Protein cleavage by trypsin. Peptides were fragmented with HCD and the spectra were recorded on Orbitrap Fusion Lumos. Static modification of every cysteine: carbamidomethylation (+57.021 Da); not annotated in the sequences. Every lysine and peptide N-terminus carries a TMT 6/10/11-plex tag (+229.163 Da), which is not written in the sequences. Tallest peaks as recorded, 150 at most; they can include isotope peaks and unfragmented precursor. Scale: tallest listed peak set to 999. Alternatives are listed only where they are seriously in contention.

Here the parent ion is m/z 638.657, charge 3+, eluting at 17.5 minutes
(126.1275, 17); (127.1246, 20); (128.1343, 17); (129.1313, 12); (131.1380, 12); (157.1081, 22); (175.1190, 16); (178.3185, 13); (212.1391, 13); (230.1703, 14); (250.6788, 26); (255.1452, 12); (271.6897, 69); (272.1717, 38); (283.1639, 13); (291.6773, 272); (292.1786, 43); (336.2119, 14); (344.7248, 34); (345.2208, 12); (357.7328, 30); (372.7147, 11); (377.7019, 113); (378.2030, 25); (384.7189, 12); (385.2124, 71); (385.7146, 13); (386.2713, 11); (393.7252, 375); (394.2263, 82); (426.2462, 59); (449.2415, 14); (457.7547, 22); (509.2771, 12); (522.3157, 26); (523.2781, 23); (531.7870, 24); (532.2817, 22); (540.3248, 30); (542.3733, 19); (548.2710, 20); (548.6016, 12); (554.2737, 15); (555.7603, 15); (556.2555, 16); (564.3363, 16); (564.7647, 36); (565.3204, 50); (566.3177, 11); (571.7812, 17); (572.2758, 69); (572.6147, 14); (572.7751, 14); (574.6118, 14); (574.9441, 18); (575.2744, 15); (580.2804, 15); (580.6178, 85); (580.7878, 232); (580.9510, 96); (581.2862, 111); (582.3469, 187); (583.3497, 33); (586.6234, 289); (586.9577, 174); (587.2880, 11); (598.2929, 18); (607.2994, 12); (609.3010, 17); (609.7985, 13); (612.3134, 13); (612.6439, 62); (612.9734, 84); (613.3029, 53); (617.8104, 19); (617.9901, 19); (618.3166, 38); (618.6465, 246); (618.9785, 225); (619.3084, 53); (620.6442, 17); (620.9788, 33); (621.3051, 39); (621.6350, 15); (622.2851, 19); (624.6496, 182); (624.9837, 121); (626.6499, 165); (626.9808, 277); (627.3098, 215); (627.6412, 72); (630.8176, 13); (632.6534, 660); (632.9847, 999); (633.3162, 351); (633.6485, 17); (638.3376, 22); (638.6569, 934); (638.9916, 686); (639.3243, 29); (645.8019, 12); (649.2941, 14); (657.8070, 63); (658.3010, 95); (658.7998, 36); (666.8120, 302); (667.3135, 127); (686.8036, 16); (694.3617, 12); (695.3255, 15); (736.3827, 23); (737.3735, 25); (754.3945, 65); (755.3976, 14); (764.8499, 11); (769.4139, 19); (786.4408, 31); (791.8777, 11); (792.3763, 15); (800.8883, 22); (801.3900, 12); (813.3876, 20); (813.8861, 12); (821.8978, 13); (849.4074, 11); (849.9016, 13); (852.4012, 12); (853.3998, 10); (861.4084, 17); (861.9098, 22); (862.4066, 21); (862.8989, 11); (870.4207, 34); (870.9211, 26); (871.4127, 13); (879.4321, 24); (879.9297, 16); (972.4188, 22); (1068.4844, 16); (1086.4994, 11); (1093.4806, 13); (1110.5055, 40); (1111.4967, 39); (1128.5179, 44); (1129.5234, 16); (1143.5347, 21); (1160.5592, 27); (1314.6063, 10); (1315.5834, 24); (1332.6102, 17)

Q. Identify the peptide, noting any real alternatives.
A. RREDQMDGDGPRPR
Confidence: very high

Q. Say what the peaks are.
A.
  126.1275 tag reporter
  127.1246 tag reporter
  128.1343 tag reporter
  129.1313 tag reporter
  131.1380 tag reporter
  157.1081 y1-H2O+
  175.1190 y1+
  230.1703 tag ion
  255.1452 y2-NH3+
  271.6897 b2++
  272.1717 y2+
  283.1639 y5-NH3++
  291.6773 y5++
  292.1786 y5++ isotope
  336.2119 b3++
  377.7019 y7++
  378.2030 y7++ isotope
  384.7189 b4-H2O++
  385.2124 b4-NH3++
  385.7146 b4-NH3++ isotope
  386.2713 b1+
  393.7252 b4++
  394.2263 b4++ isotope
  449.2415 b5-NH3++
  457.7547 b5++
  523.2781 b6++
  542.3733 b2+
  555.7603 y10-H2O++
  556.2555 y10-NH3++
  564.7647 y10++
  565.3204 y5-NH3+
  571.7812 b7-H2O++
  572.2758 b7-NH3++
  572.7751 b7-NH3++ isotope
  580.7878 b7++
  581.2862 b7++ isotope
  582.3469 y5+
  583.3497 y5+ isotope
  609.3010 b8++
  609.7985 b8++ isotope
  632.6534 prec-H2O+++
  632.9847 prec-NH3+++
  633.3162 prec-NH3+++ isotope
  633.6485 prec-NH3+++ 2nd isotope
  638.6569 prec+++
  638.9916 prec+++ isotope
  639.3243 prec+++ 2nd isotope
  657.8070 b9-H2O++
  658.3010 b9-NH3++
  658.7998 b9-NH3++ isotope
  666.8120 b9++
  667.3135 b9++ isotope
  686.8036 y12++
  695.3255 b10++
  736.3827 y7-H2O+
  737.3735 y7-NH3+
  754.3945 y7+
  755.3976 y7+ isotope
  764.8499 y13++
  769.4139 b4-NH3+
  786.4408 b4+
  813.3876 b12-NH3++
  813.8861 b12-NH3++ isotope
  821.8978 b12++
  852.4012 y8-NH3+
  853.3998 y8-NH3+ isotope
  861.9098 b13-NH3++
  862.4066 b13-NH3++ isotope
  870.4207 b13++
  870.9211 b13++ isotope
  1110.5055 y10-H2O+
  1128.5179 y10+
  1129.5234 y10+ isotope
  1143.5347 b7-NH3+
  1160.5592 b7+
  1314.6063 b9-H2O+
  1315.5834 b9-NH3+
  1332.6102 b9+